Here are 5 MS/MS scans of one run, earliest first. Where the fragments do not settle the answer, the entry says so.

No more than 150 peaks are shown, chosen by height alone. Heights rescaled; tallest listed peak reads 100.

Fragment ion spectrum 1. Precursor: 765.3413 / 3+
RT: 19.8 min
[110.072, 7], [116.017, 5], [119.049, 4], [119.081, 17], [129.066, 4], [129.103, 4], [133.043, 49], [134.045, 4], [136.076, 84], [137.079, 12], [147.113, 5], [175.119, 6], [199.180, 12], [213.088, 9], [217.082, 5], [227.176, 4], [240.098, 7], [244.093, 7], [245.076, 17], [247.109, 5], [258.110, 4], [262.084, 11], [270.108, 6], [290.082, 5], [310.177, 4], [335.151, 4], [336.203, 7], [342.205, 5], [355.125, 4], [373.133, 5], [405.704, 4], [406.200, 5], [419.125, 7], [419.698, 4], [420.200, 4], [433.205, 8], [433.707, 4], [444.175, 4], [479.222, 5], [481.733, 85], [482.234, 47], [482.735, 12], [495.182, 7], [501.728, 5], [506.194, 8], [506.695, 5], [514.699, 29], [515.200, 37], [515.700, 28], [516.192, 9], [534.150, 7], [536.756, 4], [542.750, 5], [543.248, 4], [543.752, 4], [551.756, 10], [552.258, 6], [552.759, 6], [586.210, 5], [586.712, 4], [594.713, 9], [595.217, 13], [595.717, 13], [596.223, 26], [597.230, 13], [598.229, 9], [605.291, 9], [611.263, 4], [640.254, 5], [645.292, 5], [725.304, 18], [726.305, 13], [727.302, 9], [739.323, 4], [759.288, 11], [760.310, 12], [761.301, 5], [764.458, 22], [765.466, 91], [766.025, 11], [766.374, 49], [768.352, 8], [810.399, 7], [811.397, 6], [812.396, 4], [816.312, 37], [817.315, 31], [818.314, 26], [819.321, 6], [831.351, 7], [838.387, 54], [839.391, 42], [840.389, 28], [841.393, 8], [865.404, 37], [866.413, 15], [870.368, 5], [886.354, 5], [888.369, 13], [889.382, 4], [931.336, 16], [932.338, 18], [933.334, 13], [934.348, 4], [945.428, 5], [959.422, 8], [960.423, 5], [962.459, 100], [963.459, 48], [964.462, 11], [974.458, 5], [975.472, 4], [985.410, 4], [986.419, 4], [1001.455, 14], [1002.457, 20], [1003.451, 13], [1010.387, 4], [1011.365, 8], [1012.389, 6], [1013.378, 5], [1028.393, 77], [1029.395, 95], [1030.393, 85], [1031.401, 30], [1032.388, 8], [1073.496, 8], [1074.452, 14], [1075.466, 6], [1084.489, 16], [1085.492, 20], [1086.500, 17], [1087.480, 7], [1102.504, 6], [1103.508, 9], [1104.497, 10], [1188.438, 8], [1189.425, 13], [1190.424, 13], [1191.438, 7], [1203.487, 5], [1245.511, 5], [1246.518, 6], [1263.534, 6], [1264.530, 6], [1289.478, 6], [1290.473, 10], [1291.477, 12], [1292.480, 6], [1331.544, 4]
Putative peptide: LIC[+57.0215]EEDAGADEQPPYSNQEK with an M+1 precursor
Estimated probability: 99%
PTMs: carbamidomethylation on C3
Formula: C95H145N25O39S
Calculated mass: 2291.9852 Da
Explained intensity: 30%
Measured neutral mass: 2293.002 Da (M+1 peak)
Residues whose order the peaks leave open: C3-E5, S16-E19
Assigned peaks: [(129.103, "y1-H2O"), (133.043, "imm. C(cam)"), (134.045, "imm. C(cam) iso1"), (136.076, "imm. Y"), (137.079, "imm. Y iso1"), (147.113, "y1"), (199.180, "a2"), (227.176, "b2"), (244.093, "int(DAG)"), (419.125, "int(C[+57.0215]EE)"), (433.205, "y7^2+"), (433.707, "y7^2+ iso1"), (444.175, "int(ADEQ)"), (481.733, "y8^2+"), (482.234, "y8^2+ iso1"), (482.735, "y8^2+ iso2"), (534.150, "int(C[+57.0215]EED)"), (536.756, "y9-H2O^2+"), (605.291, "y5"), (645.292, "b5"), (760.310, "b6"), (768.352, "y6"), (831.351, "b7"), (865.404, "y7"), (866.413, "y7 iso1"), (870.368, "b8-H2O"), (888.369, "b8"), (945.428, "y8-NH3"), (959.422, "b9"), (960.423, "b9 iso1"), (962.459, "y8"), (963.459, "y8 iso1"), (964.462, "y8 iso2"), (1073.496, "y9-NH3"), (1074.452, "b10"), (1203.487, "b11"), (1331.544, "b12")]

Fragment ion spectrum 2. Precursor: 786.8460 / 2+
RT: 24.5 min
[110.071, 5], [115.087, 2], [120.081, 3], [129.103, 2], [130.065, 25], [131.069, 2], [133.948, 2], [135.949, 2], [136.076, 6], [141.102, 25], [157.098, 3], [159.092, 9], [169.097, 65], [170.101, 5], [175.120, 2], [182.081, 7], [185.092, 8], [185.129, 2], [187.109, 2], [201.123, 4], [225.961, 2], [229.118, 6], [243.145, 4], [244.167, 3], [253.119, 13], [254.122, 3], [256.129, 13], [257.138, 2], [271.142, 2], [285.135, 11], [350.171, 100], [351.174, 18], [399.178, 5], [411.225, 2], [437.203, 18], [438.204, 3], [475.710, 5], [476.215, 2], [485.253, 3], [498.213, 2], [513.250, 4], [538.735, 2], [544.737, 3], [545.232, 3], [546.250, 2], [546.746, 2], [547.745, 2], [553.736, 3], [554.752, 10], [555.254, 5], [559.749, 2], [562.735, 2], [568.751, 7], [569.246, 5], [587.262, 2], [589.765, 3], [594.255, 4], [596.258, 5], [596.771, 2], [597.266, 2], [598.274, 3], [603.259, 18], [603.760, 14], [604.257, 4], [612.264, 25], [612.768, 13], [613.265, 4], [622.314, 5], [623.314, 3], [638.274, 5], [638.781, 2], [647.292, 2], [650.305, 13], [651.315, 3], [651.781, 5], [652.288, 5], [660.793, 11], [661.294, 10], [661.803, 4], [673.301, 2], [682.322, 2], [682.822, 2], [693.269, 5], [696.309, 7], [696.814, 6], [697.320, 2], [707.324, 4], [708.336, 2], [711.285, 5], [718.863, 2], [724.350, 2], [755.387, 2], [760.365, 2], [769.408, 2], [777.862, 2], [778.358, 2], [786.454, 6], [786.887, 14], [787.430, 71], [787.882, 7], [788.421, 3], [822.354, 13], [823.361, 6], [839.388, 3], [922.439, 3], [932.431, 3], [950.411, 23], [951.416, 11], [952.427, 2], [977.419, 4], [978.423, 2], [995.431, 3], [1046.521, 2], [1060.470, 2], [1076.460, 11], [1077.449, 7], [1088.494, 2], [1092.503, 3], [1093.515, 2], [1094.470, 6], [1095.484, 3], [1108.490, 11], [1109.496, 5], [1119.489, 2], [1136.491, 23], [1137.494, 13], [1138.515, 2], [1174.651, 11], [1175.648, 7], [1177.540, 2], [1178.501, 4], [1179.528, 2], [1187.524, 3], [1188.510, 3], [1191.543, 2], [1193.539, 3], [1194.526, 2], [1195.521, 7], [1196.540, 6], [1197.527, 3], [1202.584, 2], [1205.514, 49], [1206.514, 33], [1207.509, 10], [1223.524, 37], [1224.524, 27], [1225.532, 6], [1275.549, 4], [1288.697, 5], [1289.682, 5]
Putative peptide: VEFHHGDQWSPAY
Estimated probability: 99%
PTMs: none
Formula: C73H93N19O21
Calculated mass: 1571.6793 Da
Error: -1.2 ppm
Explained intensity: 67%
Measured neutral mass: 1571.677 Da
Peptide ends: one end was not made by the enzyme
Residues whose order the peaks leave open: V1-E2, F3-H4
Assigned peaks: [(110.071, "imm. H"), (120.081, "imm. F"), (136.076, "imm. Y"), (141.102, "int(PA-CO)"), (157.098, "int(SP-CO)"), (159.092, "imm. W"), (169.097, "int(PA)"), (170.101, "int(PA) iso1"), (182.081, "y1"), (185.092, "int(SP)"), (201.123, "a2"), (229.118, "b2"), (253.119, "y2"), (254.122, "y2 iso1"), (256.129, "int(SPA)"), (257.138, "int(FH-CO)"), (285.135, "int(FH)"), (350.171, "y3"), (351.174, "y3 iso1"), (437.203, "y4"), (438.204, "y4 iso1"), (475.710, "b8^2+"), (476.215, "b8^2+ iso1"), (485.253, "a4"), (513.250, "b4"), (559.749, "b9-H2O^2+"), (568.751, "b9^2+"), (603.259, "b10-H2O^2+"), (603.760, "b10-H2O^2+ iso1"), (604.257, "b10-H2O^2+ iso2"), (612.264, "b10^2+"), (612.768, "b10^2+ iso1"), (613.265, "b10^2+ iso2"), (622.314, "a5"), (623.314, "a5 iso1"), (650.305, "b5"), (651.315, "b5 iso1"), (651.781, "b11-H2O^2+"), (652.288, "b11-H2O^2+ iso1"), (660.793, "b11^2+"), (661.294, "b11^2+ iso1"), (696.309, "b12^2+"), (696.814, "b12^2+ iso1"), (697.320, "b12^2+ iso2"), (707.324, "b6"), (822.354, "b7"), (823.361, "b7 iso1"), (950.411, "b8"), (951.416, "b8 iso1"), (952.427, "b8 iso2"), (1108.490, "a9"), (1109.496, "a9 iso1"), (1136.491, "b9"), (1137.494, "b9 iso1"), (1195.521, "a10"), (1205.514, "b10-H2O"), (1206.514, "b10-H2O iso1"), (1207.509, "b10-H2O iso2"), (1223.524, "b10"), (1224.524, "b10 iso1"), (1225.532, "b10 iso2")]

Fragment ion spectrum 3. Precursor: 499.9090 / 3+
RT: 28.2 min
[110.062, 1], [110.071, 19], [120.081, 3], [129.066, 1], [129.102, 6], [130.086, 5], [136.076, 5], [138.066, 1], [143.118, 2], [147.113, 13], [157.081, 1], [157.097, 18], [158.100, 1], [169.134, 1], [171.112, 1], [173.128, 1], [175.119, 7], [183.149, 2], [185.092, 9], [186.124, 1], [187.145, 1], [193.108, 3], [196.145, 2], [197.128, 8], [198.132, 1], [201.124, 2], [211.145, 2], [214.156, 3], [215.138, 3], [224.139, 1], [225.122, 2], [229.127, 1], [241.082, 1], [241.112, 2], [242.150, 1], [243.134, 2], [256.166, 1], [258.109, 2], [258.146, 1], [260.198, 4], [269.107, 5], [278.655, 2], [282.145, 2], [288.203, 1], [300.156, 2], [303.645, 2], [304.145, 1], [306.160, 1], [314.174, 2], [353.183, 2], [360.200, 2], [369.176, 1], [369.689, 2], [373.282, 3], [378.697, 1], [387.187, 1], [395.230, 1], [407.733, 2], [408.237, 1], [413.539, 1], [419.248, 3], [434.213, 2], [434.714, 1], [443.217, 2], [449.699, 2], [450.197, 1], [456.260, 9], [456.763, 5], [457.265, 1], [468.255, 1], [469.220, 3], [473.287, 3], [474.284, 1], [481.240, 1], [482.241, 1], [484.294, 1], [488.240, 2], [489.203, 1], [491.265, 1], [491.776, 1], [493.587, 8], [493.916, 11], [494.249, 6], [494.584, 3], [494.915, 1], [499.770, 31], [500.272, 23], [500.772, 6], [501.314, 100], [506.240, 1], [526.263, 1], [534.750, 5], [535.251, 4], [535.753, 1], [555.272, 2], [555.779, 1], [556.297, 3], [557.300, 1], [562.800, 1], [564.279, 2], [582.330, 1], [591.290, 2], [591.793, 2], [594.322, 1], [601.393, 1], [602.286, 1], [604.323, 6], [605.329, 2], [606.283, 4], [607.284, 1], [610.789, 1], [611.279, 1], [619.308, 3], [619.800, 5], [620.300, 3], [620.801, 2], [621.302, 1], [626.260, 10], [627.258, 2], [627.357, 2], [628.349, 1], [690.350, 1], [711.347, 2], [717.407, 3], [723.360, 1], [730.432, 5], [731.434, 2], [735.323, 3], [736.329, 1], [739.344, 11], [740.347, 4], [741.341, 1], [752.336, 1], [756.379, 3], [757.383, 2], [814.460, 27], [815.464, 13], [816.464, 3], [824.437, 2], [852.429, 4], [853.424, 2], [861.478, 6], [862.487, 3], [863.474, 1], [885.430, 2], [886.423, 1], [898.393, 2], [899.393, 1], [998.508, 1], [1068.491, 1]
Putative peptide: QSTLGLYEHYMR
Estimated probability: 98%
PTMs: none
Formula: C66H100N18O20S
Calculated mass: 1496.7082 Da
Error: -2.0 ppm
Explained intensity: 12%
Measured neutral mass: 1496.705 Da
Residues whose order the peaks leave open: Q1-T3
Assigned peaks: [(110.071, "imm. H"), (136.076, "imm. Y"), (175.119, "y1"), (303.645, "y4^2+"), (304.145, "y4^2+ iso1"), (306.160, "y2"), (449.699, "y6^2+"), (450.197, "y6^2+ iso1"), (469.220, "y3"), (506.240, "y7^2+"), (534.750, "y8^2+"), (535.251, "y8^2+ iso1"), (535.753, "y8^2+ iso2"), (582.330, "b6-H2O"), (591.290, "y9^2+"), (591.793, "y9^2+ iso1"), (606.283, "y4"), (607.284, "y4 iso1"), (735.323, "y5"), (736.329, "y5 iso1"), (898.393, "y6"), (899.393, "y6 iso1"), (1068.491, "y8")]

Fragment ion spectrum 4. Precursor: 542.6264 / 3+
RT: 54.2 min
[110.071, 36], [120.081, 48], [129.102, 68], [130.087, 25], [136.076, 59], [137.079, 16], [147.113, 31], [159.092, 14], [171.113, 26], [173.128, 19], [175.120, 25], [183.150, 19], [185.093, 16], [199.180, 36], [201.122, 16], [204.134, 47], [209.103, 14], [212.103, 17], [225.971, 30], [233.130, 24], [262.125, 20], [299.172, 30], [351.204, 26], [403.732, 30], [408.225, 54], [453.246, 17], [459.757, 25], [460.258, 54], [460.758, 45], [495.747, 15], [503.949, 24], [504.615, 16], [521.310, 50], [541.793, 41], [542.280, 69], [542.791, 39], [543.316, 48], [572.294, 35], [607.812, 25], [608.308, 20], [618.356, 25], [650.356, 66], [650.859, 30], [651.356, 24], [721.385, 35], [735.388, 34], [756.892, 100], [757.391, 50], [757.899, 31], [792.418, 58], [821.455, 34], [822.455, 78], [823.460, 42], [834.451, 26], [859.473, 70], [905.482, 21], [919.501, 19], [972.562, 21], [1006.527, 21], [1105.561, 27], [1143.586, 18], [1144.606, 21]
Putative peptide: unidentified
Measured neutral mass: 1624.857 Da

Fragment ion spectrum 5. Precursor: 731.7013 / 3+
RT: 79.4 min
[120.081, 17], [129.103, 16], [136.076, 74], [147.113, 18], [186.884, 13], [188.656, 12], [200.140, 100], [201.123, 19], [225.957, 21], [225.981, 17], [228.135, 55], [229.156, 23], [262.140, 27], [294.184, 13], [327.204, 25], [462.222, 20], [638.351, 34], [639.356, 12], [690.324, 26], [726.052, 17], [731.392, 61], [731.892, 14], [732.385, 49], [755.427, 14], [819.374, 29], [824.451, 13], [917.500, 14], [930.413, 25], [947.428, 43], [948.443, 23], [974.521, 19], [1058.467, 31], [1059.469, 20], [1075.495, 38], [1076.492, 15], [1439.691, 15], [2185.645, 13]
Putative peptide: [+57.0215]-GLVESLVSYIQQEDIAEDK
Estimated probability: 65%
Competing matches: anything else (confidence 35%)
Measured neutral mass: 2192.082 Da
Assigned peaks: [(129.103, "y1-H2O"), (136.076, "imm. Y"), (147.113, "y1"), (200.140, "a2"), (201.123, "int(SL)"), (228.135, "b2"), (262.140, "y2"), (327.204, "b3"), (462.222, "y4"), (638.351, "b6-H2O"), (639.356, "b6-H2O iso1"), (690.324, "y6"), (755.427, "b7"), (819.374, "y7"), (824.451, "b8-H2O"), (930.413, "y8-NH3"), (947.428, "y8"), (1058.467, "y9-NH3"), (1059.469, "y9-NH3 iso1"), (1075.495, "y9"), (1076.492, "y9 iso1")]

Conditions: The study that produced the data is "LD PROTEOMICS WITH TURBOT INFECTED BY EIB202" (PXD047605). The specimen is from Scophthalmus maximus. Sample details: material: liver lipid droplets; time: 48 hours post-injection; treatment: PBS injection (control). Digestion: trypsin. Instrument used: Q Exactive HF. Fragmentation used: HCD.